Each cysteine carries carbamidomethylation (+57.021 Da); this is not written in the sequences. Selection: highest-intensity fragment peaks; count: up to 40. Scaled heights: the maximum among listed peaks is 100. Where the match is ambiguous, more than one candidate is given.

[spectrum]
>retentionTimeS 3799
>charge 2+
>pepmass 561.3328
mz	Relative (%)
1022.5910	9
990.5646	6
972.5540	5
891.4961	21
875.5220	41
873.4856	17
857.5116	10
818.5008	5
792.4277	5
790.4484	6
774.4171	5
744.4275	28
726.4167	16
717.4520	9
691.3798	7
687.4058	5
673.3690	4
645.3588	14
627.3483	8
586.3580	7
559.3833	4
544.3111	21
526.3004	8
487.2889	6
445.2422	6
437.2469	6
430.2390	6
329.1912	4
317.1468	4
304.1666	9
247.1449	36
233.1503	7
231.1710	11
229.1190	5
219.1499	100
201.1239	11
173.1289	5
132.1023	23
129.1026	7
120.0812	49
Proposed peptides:
- VFGTGTKVTVL: 99%
Error: +1.6 ppm
Matched intensity: 71%
Bond coverage: 9 of 10
Measured neutral mass: 1120.651 Da
Residues whose order the peaks leave open: G5-T6
Peak identities:
- 219.15: a2
- 120.08: imm. F
- 875.52: y9
- 247.14: b2
- 132.10: y1
- 891.50: b9
- 873.49: b9-H2O
- 231.17: y2
- 201.12: internal VT
- 857.51: y9-H2O
- 717.45: y7
- 1022.59: y10
- 304.17: b3
- 691.38: b7
- 790.45: b8
- 990.56: b10
- 437.25: b9-H2O++
- 173.13: internal VT-CO
- 818.50: y8
- 972.55: b10-H2O
- 559.38: y5
- 673.37: b7-H2O
- 317.15: internal GTGT

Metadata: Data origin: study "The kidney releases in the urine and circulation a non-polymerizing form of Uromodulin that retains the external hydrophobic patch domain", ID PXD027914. The specimen is from Homo sapiens. Experimental condition: method: Orbitrap Fusion Lumos, chymotrypsin digest, EThcD. Digest: chymotrypsin. Fragmentation | HCD.